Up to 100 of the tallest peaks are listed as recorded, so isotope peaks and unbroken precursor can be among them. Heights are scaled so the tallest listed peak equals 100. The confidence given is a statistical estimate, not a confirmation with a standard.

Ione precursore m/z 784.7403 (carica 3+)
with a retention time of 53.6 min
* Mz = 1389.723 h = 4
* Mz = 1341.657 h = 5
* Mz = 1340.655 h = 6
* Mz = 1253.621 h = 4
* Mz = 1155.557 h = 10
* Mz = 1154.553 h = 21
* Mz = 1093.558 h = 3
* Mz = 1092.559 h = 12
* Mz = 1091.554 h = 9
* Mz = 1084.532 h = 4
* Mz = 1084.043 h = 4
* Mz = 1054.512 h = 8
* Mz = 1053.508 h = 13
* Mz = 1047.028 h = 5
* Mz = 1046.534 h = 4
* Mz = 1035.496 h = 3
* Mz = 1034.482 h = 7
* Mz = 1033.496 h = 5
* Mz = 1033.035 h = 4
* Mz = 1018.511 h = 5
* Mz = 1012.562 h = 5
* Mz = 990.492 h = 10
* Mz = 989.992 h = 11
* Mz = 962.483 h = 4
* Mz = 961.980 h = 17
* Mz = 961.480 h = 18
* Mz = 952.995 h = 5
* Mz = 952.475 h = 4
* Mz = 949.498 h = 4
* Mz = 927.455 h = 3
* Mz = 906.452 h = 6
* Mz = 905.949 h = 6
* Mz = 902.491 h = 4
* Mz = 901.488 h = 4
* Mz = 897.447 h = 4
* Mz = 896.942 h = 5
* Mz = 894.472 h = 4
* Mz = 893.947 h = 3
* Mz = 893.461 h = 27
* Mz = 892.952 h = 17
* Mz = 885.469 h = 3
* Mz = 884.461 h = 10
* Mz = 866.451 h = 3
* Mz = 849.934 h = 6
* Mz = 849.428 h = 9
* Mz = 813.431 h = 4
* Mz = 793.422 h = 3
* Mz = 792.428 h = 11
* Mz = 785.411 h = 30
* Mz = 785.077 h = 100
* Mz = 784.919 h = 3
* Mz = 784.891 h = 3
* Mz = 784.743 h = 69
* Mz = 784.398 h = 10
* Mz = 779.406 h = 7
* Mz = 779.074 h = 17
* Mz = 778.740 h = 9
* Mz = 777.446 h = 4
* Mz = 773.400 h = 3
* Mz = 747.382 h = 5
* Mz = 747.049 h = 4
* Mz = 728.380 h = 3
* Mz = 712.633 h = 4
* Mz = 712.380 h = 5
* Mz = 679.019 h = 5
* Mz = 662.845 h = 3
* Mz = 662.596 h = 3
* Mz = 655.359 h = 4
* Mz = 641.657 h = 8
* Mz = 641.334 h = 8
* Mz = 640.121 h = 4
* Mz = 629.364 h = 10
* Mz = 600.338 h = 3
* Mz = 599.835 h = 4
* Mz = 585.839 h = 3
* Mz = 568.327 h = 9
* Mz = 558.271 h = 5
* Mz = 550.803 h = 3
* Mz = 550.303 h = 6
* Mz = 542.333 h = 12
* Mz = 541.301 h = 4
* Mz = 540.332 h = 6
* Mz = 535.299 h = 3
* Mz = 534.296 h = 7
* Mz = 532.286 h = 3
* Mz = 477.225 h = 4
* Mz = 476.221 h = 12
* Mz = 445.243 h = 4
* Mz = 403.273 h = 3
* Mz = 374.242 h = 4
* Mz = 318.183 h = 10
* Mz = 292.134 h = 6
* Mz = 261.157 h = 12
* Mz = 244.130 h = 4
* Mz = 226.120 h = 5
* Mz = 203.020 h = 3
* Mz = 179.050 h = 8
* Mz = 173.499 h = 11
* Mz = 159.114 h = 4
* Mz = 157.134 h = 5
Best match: LGFLHSGTAKSVTC(+57.02)TYSPALNK, 0.99
PTMs: carbamidomethylation on C14
Calculated mass: 2351.1944 Da
Error: +2.0 ppm
Explained intensity: 73%
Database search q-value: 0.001
Protein match: Cellular tumor antigen p53 (TP53, P04637)
Measured neutral mass: 2351.199 Da
Annotated peaks:
ion	m/z
y2-NH3	244.130
y2	261.157
b3	318.183
y3	374.242
a5	540.332
b11-H2O++	541.301
y5	542.333
b11++	550.303
b11++ isotope	550.803
b5	568.327
b12++	599.835
b12++ isotope	600.338
y6	629.364
b6	655.359
y19+++	679.019
b7	712.380
y21+++	747.049
y21+++ isotope	747.382
parent-H2O+++	778.740
parent-NH3+++	779.074
parent-NH3+++ isotope	779.406
parent+++	784.743
parent+++ isotope	785.077
parent+++ 2nd isotope	785.411
y7	792.428
b8	813.431
y16++	849.428
y16++ isotope	849.934
b9-H2O	866.451
b9	884.461
b9 isotope	885.469
y17++	892.952
y17++ isotope	893.461
b17-H2O++	896.942
b17-H2O++ isotope	897.447
b17++	905.949
b17++ isotope	906.452
y18-H2O++	952.475
y18++	961.480
y18++ isotope	961.980
y18++ 2nd isotope	962.483
b19++	989.992
b19++ isotope	990.492
b10	1012.562
b20++	1046.534
b20++ isotope	1047.028
y9	1053.508
y9 isotope	1054.512
y20++	1091.554
y10	1154.553
y10 isotope	1155.557
y11	1253.621
y12	1340.655
y12 isotope	1341.657

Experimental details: Species sampled: Homo sapiens. Experimental condition: material: recombinant acetylated p53 with Sirt1; genotype: p53 wild type (tetrameric), acetylated by p300; treatment: Sirt1 deacetylation with NAD+; time: 0 min after Sirt1 addition; extract: ArgC digest. Acquired with HCD fragmentation.